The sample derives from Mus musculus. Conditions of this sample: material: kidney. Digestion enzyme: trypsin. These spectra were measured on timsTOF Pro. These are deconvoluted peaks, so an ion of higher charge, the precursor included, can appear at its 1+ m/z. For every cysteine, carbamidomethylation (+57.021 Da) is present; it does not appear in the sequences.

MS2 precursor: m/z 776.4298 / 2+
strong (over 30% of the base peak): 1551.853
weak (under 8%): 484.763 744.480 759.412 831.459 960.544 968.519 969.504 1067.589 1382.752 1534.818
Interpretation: GLNSLVHK[hydroxyisobutyryl]AEIER - unlikely
Measured neutral mass: 1550.845 Da
Annotated peaks:
m/z 831.459: y6
m/z 968.519: y7 +H
m/z 484.763: y7++
m/z 1067.589: y8 +V
m/z 1551.853: precursor